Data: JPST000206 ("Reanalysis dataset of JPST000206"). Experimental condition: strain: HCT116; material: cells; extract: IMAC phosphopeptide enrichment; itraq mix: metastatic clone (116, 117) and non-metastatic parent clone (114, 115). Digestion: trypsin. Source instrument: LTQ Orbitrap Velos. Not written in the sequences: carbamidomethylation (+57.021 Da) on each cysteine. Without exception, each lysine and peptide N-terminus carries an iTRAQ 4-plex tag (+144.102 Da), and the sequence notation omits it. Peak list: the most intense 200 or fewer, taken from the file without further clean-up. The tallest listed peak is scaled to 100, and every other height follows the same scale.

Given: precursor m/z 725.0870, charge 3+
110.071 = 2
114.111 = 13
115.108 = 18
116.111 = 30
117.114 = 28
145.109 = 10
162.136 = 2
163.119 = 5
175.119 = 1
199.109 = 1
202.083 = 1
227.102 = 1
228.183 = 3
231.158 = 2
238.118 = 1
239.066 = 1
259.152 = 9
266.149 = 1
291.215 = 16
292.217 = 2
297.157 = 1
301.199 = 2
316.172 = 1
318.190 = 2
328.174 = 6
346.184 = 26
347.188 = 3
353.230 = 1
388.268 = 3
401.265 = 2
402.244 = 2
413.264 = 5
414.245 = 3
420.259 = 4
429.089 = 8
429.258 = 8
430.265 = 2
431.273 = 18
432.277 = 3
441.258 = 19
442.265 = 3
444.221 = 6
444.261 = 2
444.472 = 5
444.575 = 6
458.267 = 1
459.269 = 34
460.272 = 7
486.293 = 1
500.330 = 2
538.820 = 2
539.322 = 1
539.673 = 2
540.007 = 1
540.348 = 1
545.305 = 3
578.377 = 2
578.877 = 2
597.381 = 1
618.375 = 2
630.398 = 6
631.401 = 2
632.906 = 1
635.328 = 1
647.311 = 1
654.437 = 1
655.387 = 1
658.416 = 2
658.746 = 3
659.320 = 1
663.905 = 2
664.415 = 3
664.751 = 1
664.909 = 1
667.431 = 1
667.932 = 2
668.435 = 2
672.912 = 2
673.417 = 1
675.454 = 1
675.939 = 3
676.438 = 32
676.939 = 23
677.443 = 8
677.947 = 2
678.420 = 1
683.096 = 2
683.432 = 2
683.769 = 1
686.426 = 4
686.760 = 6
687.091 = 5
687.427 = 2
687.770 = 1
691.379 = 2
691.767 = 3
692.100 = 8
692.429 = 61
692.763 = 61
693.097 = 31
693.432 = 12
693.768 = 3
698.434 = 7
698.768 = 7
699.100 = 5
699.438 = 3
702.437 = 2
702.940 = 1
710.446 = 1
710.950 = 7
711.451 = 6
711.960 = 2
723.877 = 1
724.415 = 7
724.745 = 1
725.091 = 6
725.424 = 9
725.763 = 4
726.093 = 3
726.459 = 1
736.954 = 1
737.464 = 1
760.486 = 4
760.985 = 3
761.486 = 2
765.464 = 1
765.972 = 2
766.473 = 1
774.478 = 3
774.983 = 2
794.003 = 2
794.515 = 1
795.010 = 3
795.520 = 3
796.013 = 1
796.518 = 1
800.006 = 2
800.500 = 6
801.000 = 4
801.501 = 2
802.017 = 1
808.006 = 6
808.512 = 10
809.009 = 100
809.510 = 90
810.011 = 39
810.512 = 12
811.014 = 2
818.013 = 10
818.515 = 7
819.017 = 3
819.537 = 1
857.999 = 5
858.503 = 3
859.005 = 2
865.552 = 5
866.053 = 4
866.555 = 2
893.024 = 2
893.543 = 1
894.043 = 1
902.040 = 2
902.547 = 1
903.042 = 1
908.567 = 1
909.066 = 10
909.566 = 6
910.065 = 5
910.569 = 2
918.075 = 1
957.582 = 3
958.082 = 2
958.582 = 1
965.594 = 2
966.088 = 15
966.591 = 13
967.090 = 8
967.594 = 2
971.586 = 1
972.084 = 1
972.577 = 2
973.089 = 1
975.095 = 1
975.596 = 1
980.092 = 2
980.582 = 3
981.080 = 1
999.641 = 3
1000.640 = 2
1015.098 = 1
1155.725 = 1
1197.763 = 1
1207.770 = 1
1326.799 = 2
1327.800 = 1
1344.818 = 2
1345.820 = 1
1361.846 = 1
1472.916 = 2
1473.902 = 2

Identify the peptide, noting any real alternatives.
NSIPVS(+79.97)PVRPKPIEK
Probability: 0.99
Runners-up: none in contention

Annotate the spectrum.
809.009 → y12-H3PO4^2
809.510 → y12-H3PO4^2 M+1
692.763 → parent-H3PO4^3 M+1
692.429 → parent-H3PO4^3
810.011 → y12-H3PO4^2 M+2
459.269 → b3
676.438 → y9^2
693.097 → parent-H3PO4^3 M+2
116.111 → reporter
117.114 → reporter
346.184 → b2
676.939 → y9^2 M+1
441.258 → b3-H2O
115.108 → reporter
431.273 → a3
291.215 → y1
114.111 → reporter
810.512 → y12-H3PO4^2 M+3
693.432 → parent-H3PO4^3 M+3
145.109 → tag ion
909.066 → y14-H3PO4^2
259.152 → b1
725.424 → parent^3 M+1
677.443 → y9^2 M+2
460.272 → b3 M+1
710.950 → y10-H3PO4^2
909.566 → y14-H3PO4^2 M+1
328.174 → b2-H2O
725.091 → parent^3
630.398 → y4
711.451 → y10-H3PO4^2 M+1
865.552 → y13-H3PO4^2
857.999 → y12^2
910.065 → y14-H3PO4^2 M+2
760.486 → y11-H3PO4^2
725.763 → parent^3 M+2
866.053 → y13-H3PO4^2 M+1
420.259 → y2
432.277 → a3 M+1
347.188 → b2 M+1
999.641 → y6
858.503 → y12^2 M+1
442.265 → b3-H2O M+1
760.985 → y11-H3PO4^2 M+1
726.093 → parent^3 M+3
578.377 → y7^2
866.555 → y13-H3PO4^2 M+2
859.005 → y12^2 M+2
578.877 → y7^2 M+1
538.820 → b9-H3PO4^2
667.932 → y9-H2O^2 M+1
711.960 → y10-H3PO4^2 M+2
292.217 → y1 M+1
500.330 → y6^2
231.158 → a1
318.190 → a2
402.244 → y2-H2O
668.435 → y9-H2O^2 M+2
677.947 → y9^2 M+3
1000.640 → y6 M+1
631.401 → y4 M+1
761.486 → y11-H3PO4^2 M+2
910.569 → y14-H3PO4^2 M+3
539.322 → b9-H3PO4^2 M+1
667.431 → y9-H2O^2
353.230 → internal PVR
655.387 → b5
819.537 → internal PVRPKP

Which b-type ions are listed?
b1, b2, b3 and b5.

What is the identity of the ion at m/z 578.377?
The ion y7^2 gives the peak at m/z 578.377; it corresponds to the last 7 residues (RPKPIEK), charge 2+.

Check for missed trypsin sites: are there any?
Count: 0.

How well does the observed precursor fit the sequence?
With a calculated m/z of 725.0872, the error comes to -0.2 ppm.